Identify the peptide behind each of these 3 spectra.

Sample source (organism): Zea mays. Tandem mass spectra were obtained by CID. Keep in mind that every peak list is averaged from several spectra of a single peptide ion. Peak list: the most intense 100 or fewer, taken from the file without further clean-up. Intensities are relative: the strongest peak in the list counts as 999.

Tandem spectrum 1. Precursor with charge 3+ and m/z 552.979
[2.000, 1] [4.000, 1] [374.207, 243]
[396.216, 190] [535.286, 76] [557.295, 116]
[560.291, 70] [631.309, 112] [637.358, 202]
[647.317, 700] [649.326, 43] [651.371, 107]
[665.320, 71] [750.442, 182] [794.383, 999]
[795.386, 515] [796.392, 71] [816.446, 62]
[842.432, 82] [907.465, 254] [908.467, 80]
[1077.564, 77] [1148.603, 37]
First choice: AVAPAVAGIIFSWAQR
Certainty: very high
Share of listed intensity explained: 84% | Order taken from the database: A1-V6, A14-R16
Matched peaks:
mz,ion
374.21,y3
396.22,int(PAVAG)
560.29,y4
637.36,b8
647.32,y5
750.44,b9
794.38,y6
795.39,y6 isotope
796.39,y6 2nd isotope
907.47,y7
908.47,y7 isotope
1077.56,y9
1148.60,y10

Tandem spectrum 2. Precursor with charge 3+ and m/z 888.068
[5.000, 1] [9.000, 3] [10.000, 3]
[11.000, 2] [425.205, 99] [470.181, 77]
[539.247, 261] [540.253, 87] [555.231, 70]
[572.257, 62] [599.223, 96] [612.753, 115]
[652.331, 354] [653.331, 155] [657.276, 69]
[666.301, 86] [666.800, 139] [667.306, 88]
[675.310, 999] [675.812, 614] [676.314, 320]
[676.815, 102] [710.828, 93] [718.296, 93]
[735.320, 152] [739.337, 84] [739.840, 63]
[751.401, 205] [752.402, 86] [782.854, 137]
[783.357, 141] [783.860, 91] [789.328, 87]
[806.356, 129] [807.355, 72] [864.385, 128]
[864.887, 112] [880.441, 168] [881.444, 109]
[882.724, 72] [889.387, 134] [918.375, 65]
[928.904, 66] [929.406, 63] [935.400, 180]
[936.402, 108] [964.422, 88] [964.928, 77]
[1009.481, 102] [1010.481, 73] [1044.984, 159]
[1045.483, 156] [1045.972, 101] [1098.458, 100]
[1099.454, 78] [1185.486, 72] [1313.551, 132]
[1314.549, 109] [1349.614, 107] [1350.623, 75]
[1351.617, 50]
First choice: ASELGNYAEYSGAPNEEEVLNYSR
Certainty: very high
Share of listed intensity explained: 90% | Order taken from the database: A1-N6, P14-E16, Y22-R24
Matched peaks:
mz,ion
425.21,y3
470.18,int(PNEE)
539.25,y4
540.25,y4 isotope
555.23,b6-NH3
572.26,b6
599.22,int(PNEEE)
652.33,y5
653.33,y5 isotope
666.30,y11-H2O^2
666.80,y11-NH3^2
667.31,y11-NH3^2 isotope
675.31,y11^2
675.81,y11^2 isotope
676.31,y11^2 2nd isotope
676.82,y11^2 3rd isotope
710.83,y12^2
718.30,b7-NH3
735.32,b7
739.34,y13^2
739.84,y13^2 isotope
751.40,y6
752.40,y6 isotope
782.85,y14^2
783.36,y14^2 isotope
783.86,y14^2 2nd isotope
789.33,b8-NH3
806.36,b8
807.36,b8 isotope
864.39,y15^2
864.89,y15^2 isotope
880.44,y7
881.44,y7 isotope
918.38,b9-NH3
928.90,y16^2
929.41,y16^2 isotope
935.40,b9
936.40,b9 isotope
964.42,y17^2
964.93,y17^2 isotope
1009.48,y8
1010.48,y8 isotope
1098.46,b10
1099.45,b10 isotope
1185.49,b11
1313.55,b13
1314.55,b13 isotope
1349.61,y11
1350.62,y11 isotope
1351.62,y11 2nd isotope

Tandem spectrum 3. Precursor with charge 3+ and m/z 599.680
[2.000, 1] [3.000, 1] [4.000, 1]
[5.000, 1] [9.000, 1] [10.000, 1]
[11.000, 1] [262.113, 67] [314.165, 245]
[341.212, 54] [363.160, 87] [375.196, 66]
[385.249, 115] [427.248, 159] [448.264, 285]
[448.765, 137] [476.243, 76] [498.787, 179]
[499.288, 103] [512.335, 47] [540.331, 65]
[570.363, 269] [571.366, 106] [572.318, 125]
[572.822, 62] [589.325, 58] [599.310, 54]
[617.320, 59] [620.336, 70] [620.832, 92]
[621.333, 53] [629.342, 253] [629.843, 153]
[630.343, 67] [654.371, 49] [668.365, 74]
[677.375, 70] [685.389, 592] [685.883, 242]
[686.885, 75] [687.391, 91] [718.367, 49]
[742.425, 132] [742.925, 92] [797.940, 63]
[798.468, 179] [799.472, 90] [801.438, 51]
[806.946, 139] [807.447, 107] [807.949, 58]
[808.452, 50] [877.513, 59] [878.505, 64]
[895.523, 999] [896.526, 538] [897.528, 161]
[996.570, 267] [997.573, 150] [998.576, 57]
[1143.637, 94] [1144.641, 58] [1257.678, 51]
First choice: ALELLNFTPIN(+0.98)GKPIR
Certainty: very high
Share of listed intensity explained: 90% | Order taken from the database: A1-L2, G12-K13, P14-R16
Matched peaks:
mz,ion
262.11,int(NF)
314.17,b3
341.21,int(LLN)
363.16,int(NFT)
375.20,int(LNF)
385.25,y3
427.25,b4
448.26,y8^2
448.77,y8^2 isotope
476.24,int(LNFT)
498.79,y9^2
499.29,y9^2 isotope
512.34,a5
540.33,b5
570.36,y5
571.37,y5 isotope
572.32,y10^2
572.82,y10^2 isotope
620.34,y11-H2O^2
620.83,y11-NH3^2
621.33,y11-NH3^2 isotope
629.34,y11^2
629.84,y11^2 isotope
630.34,y11^2 2nd isotope
654.37,b6
668.37,y6-NH3
677.38,y12-NH3^2
685.39,y6
742.43,y13^2
742.93,y13^2 isotope
797.94,y14-H2O^2
798.47,y7
799.47,y7 isotope
801.44,b7
806.95,y14^2
807.45,y14^2 isotope
807.95,y14^2 2nd isotope
808.45,y14^2 3rd isotope
895.52,y8
896.53,y8 isotope
897.53,y8 2nd isotope
996.57,y9
997.57,y9 isotope
998.58,y9 2nd isotope
1143.64,y10
1144.64,y10 isotope
1257.68,y11